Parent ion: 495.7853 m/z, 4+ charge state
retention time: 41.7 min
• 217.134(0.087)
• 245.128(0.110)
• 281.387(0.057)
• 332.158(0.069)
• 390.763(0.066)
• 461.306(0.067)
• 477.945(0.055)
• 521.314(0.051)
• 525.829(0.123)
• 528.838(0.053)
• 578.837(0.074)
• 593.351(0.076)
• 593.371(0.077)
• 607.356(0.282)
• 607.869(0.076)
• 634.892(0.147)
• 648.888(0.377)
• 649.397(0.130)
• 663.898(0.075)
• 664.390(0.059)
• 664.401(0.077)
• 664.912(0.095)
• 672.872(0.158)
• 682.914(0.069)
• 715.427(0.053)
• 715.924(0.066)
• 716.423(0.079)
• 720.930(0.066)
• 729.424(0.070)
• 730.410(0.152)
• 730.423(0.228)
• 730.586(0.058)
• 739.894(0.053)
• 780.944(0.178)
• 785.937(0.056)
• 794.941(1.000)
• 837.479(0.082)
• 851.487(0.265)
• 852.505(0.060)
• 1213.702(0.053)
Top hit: MLMPKKNRIAIYELLF, probability 0.90
Molecular formula: C93H154N22O21S2
Precursor mass error: +1.0 ppm
Share of listed intensity explained: 44%
Cleavages seen: 6 of 15
Residues the ladder does not order: M1-L2, M3-K6, N7-I11, L15-F16
Peak assignments: a_2 at 217.134 | b_2 at 245.128 | b_11²⁺ at 648.888 | b_6 at 729.424 | b_12²⁺ at 730.423 | b_13-H2O²⁺ at 785.937 | b_13²⁺ at 794.941 | b_14²⁺ at 851.487

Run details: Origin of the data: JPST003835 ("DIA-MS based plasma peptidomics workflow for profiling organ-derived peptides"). The sample was sourced from Mus musculus. Experimental condition: material: cerebellum; extract: endogenous peptide extract. Digestion protocol: none (no protease). Acquisition was done on timsTOF HT.